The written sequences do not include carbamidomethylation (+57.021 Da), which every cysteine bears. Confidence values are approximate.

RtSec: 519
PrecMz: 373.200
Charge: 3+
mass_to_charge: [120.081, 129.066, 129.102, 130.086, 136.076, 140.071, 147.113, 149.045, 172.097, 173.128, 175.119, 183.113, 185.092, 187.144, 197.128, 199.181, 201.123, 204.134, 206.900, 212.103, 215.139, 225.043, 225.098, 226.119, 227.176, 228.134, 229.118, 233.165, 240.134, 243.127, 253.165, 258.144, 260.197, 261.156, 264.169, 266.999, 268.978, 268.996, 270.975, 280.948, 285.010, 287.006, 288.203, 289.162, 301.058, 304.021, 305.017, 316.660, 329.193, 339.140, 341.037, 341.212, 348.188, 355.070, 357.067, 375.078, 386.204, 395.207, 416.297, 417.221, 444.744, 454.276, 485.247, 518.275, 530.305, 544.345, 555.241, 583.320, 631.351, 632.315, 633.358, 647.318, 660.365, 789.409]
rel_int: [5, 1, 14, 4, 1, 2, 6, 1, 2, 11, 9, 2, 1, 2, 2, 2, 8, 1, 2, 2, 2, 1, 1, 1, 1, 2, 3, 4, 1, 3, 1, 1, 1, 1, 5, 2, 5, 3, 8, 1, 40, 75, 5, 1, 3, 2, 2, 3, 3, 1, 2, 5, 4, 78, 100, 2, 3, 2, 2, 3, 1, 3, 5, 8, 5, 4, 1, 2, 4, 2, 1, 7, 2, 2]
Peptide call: QTVEDEKLR (fairly confident, 90%)
Modified residues: none
Explained intensity: 7%
Bonds covered: 6 of 8
Organism: Homo sapiens
Annotation:
ion	m/z
y1	175.12
b2-H2O	212.10
y4-H2O^2	264.17
y2	288.20
y6-H2O^2	386.20
y6^2	395.21
y3	416.30
y7^2	444.74
b5-H2O	555.24
y5	660.37
y6	789.41

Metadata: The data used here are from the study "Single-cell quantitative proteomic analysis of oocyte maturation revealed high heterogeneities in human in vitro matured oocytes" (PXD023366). The analysed material came from Homo sapiens. Sample details: material: oocyte (single cell); time: metaphase II; treatment: in vivo maturation. Digestion enzyme: trypsin. For these measurements the instrument was Q Exactive HF and fragmentation was done by HCD.